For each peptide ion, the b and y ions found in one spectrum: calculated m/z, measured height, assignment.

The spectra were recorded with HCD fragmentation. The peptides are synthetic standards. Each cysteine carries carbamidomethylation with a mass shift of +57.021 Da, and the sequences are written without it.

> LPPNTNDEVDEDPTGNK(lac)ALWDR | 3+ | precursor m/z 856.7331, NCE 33
BEGIN PEAKS
(175.119 m/z, 766) "y1"
(211.144 m/z, 150) "b2"
(290.146 m/z, 522) "y2"
(422.240 m/z, 90) "b4"
(476.225 m/z, 764) "y3"
(589.309 m/z, 629) "y4"
(615.317 m/z, 576) "y10++"
(637.330 m/z, 128) "b6"
(660.346 m/z, 942) "y5"
(752.357 m/z, 117) "b7"
(860.462 m/z, 361) "y6"
(881.400 m/z, 337) "b8"
(974.505 m/z, 391) "y7"
(980.468 m/z, 376) "b9"
(1031.527 m/z, 721) "y8"
(1095.495 m/z, 313) "b10"
(1132.575 m/z, 540) "y9"
(1224.538 m/z, 121) "b11"
(1229.627 m/z, 999) "y10"
(1339.565 m/z, 427) "b12"
END PEAKS

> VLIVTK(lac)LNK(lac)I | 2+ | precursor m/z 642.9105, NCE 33
BEGIN PEAKS
(132.102 m/z, 80) "y1"
(213.160 m/z, 999) "b2"
(326.244 m/z, 409) "b3"
(332.218 m/z, 325) "y2"
(425.312 m/z, 76) "b4"
(446.261 m/z, 128) "y3"
(526.360 m/z, 49) "b5"
(559.345 m/z, 71) "y4"
(726.476 m/z, 90) "b6"
(759.461 m/z, 43) "y5"
(839.560 m/z, 48) "b7"
END PEAKS

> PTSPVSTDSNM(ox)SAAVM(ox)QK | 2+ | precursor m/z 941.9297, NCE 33
BEGIN PEAKS
(147.113 m/z, 999) "y1"
(286.140 m/z, 411) "b3"
(383.193 m/z, 272) "b4"
(482.261 m/z, 276) "b5"
(521.275 m/z, 601) "y4"
(592.312 m/z, 891) "y5"
(750.381 m/z, 215) "y7"
END PEAKS

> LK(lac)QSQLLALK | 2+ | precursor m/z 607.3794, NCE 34
BEGIN PEAKS
(147.113 m/z, 418) "y1"
(260.197 m/z, 180) "y2"
(314.207 m/z, 672) "b2"
(329.182 m/z, 299) "b5++"
(331.234 m/z, 355) "y3"
(442.266 m/z, 225) "b3"
(444.318 m/z, 154) "y4"
(550.837 m/z, 133) "y9++"
(557.402 m/z, 134) "y5"
(657.357 m/z, 65) "b5"
(685.461 m/z, 79) "y6"
(770.441 m/z, 88) "b6"
(772.493 m/z, 662) "y7"
(883.525 m/z, 434) "b7"
(900.551 m/z, 999) "y8"
(1100.667 m/z, 130) "y9"
END PEAKS

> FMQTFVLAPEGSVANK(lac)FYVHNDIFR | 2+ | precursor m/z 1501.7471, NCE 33
BEGIN PEAKS
(175.119 m/z, 254) "y1"
(279.116 m/z, 375) "b2"
(322.187 m/z, 157) "y2"
(407.175 m/z, 458) "b3"
(435.271 m/z, 656) "y3"
(508.222 m/z, 402) "b4"
(550.298 m/z, 177) "y4"
(655.291 m/z, 320) "b5"
(664.341 m/z, 390) "y5"
(754.359 m/z, 293) "b6"
(801.400 m/z, 999) "y6"
(900.469 m/z, 428) "y7"
(1033.010 m/z, 368) "y17++"
(1063.532 m/z, 343) "y8"
(1210.600 m/z, 416) "y9"
(1524.759 m/z, 333) "y11"
(1595.797 m/z, 226) "y12"
END PEAKS

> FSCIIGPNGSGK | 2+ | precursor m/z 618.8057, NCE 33
BEGIN PEAKS
(147.113 m/z, 289) "y1"
(204.134 m/z, 96) "y2"
(235.108 m/z, 103) "b2"
(291.166 m/z, 130) "y3"
(348.188 m/z, 229) "y4"
(395.138 m/z, 280) "b3"
(559.283 m/z, 454) "y6"
(616.305 m/z, 999) "y7"
(729.389 m/z, 564) "y8"
(842.473 m/z, 162) "y9"
END PEAKS

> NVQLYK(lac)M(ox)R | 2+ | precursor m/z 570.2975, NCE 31
BEGIN PEAKS
(175.119 m/z, 651) "y1"
(214.119 m/z, 868) "b2"
(322.154 m/z, 313) "y2"
(342.177 m/z, 694) "b3"
(343.171 m/z, 285) "y4++"
(399.713 m/z, 52) "y5++"
(409.724 m/z, 3) "b6++"
(463.742 m/z, 65) "y6++"
(522.270 m/z, 497) "y3"
(618.325 m/z, 4) "b5"
(685.334 m/z, 941) "y4"
(798.418 m/z, 826) "y5"
(818.441 m/z, 3) "b6"
(926.476 m/z, 999) "y6"
(1025.545 m/z, 1) "y7"
END PEAKS

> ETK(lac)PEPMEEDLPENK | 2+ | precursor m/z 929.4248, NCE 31
BEGIN PEAKS
(147.113 m/z, 59) "y1"
(231.098 m/z, 38) "b2"
(261.156 m/z, 255) "y2"
(390.198 m/z, 37) "y3"
(431.214 m/z, 417) "b3"
(487.251 m/z, 999) "y4"
(507.726 m/z, 2) "b8++"
(528.266 m/z, 7) "b4"
(552.747 m/z, 1) "y9++"
(600.335 m/z, 293) "y5"
(601.274 m/z, 251) "y10++"
(657.309 m/z, 14) "b5"
(665.795 m/z, 3) "y11++"
(714.322 m/z, 77) "y12++"
(754.362 m/z, 1) "b6"
(814.380 m/z, 157) "y13++"
(844.405 m/z, 111) "y7"
(856.372 m/z, 3) "b14++"
(973.447 m/z, 104) "y8"
(1014.445 m/z, 6) "b8"
(1104.488 m/z, 36) "y9"
(1201.541 m/z, 563) "y10"
(1258.514 m/z, 13) "b10"
(1330.583 m/z, 36) "y11"
(1371.598 m/z, 5) "b11"
(1427.636 m/z, 590) "y12"
(1627.752 m/z, 9) "y13"
END PEAKS

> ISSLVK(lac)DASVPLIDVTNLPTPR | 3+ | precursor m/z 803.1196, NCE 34
BEGIN PEAKS
(175.119 m/z, 999) "y1"
(201.123 m/z, 500) "b2"
(272.172 m/z, 930) "y2"
(288.155 m/z, 282) "b3"
(401.239 m/z, 166) "b4"
(470.272 m/z, 364) "y4"
(583.356 m/z, 122) "y5"
(697.399 m/z, 174) "y6"
(698.408 m/z, 111) "b13++"
(798.447 m/z, 346) "y7"
(897.515 m/z, 144) "y8"
(1012.542 m/z, 282) "y9"
(1060.602 m/z, 427) "y19++"
(1125.626 m/z, 231) "y10"
(1169.641 m/z, 240) "b11"
(1335.763 m/z, 208) "y12"
END PEAKS

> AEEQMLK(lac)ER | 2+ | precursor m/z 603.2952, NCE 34
BEGIN PEAKS
(175.119 m/z, 344) "y1"
(201.087 m/z, 588) "b2"
(304.162 m/z, 285) "y2"
(309.184 m/z, 30) "y4++"
(330.130 m/z, 113) "b3"
(374.705 m/z, 26) "y5++"
(438.734 m/z, 12) "y6++"
(458.188 m/z, 62) "b4"
(504.278 m/z, 764) "y3"
(589.229 m/z, 40) "b5"
(617.362 m/z, 826) "y4"
(748.402 m/z, 999) "y5"
(876.461 m/z, 570) "y6"
(1005.503 m/z, 734) "y7"
(1134.546 m/z, 27) "y8"
END PEAKS

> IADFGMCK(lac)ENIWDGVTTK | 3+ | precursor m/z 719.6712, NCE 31
BEGIN PEAKS
(147.113 m/z, 999) "y1"
(185.128 m/z, 486) "b2"
(248.160 m/z, 549) "y2"
(300.155 m/z, 191) "b3"
(349.208 m/z, 497) "y3"
(447.224 m/z, 190) "b4"
(460.248 m/z, 501) "y8++"
(505.298 m/z, 443) "y5"
(517.269 m/z, 30) "y9++"
(620.325 m/z, 456) "y6"
(635.286 m/z, 320) "b6"
(676.305 m/z, 193) "b11++"
(761.864 m/z, 42) "y12++"
(769.344 m/z, 75) "b12++"
(806.404 m/z, 768) "y7"
(827.384 m/z, 53) "y13++"
(986.943 m/z, 41) "y16++"
(1005.950 m/z, 24) "b17++"
(1033.531 m/z, 116) "y9"
(1162.574 m/z, 269) "y10"
END PEAKS

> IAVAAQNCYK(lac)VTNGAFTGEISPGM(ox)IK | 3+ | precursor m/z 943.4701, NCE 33
BEGIN PEAKS
(147.113 m/z, 198) "y1"
(185.128 m/z, 170) "b2"
(284.197 m/z, 61) "b3"
(355.234 m/z, 54) "b4"
(426.271 m/z, 62) "b5"
(561.307 m/z, 297) "y5"
(648.339 m/z, 236) "y6"
(761.423 m/z, 98) "y7"
(781.885 m/z, 62) "b14++"
(890.465 m/z, 47) "y8"
(947.487 m/z, 179) "y9"
(991.467 m/z, 57) "b9"
(1048.534 m/z, 125) "y10"
(1081.019 m/z, 80) "y19++"
(1134.552 m/z, 999) "b21++"
(1138.040 m/z, 43) "y20++"
(1195.603 m/z, 103) "y11"
END PEAKS

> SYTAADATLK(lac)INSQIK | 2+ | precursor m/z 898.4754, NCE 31
BEGIN PEAKS
(147.113 m/z, 697) "y1"
(251.103 m/z, 999) "b2"
(260.197 m/z, 118) "y2"
(352.150 m/z, 634) "b3"
(388.255 m/z, 275) "y3"
(423.187 m/z, 366) "b4"
(475.287 m/z, 295) "y4"
(589.330 m/z, 458) "y5"
(604.314 m/z, 107) "b11++"
(609.251 m/z, 67) "b6"
(661.335 m/z, 23) "b12++"
(680.289 m/z, 340) "b7"
(702.414 m/z, 411) "y6"
(825.423 m/z, 19) "b15++"
(902.531 m/z, 739) "y7"
(1015.615 m/z, 338) "y8"
(1116.662 m/z, 377) "y9"
(1187.699 m/z, 278) "y10"
(1207.620 m/z, 85) "b11"
(1302.726 m/z, 487) "y11"
(1373.763 m/z, 381) "y12"
(1444.801 m/z, 124) "y13"
(1545.848 m/z, 22) "y14"
END PEAKS

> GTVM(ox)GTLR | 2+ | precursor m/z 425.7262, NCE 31
BEGIN PEAKS
(159.076 m/z, 237) "b2"
(175.119 m/z, 388) "y1"
(258.145 m/z, 102) "b3"
(288.203 m/z, 96) "y2"
(297.157 m/z, 113) "y5++"
(346.692 m/z, 281) "y6++"
(389.251 m/z, 69) "y3"
(397.215 m/z, 3) "y7++"
(405.180 m/z, 64) "b4"
(446.272 m/z, 822) "y4"
(593.308 m/z, 999) "y5"
(692.376 m/z, 233) "y6"
(793.424 m/z, 2) "y7"
END PEAKS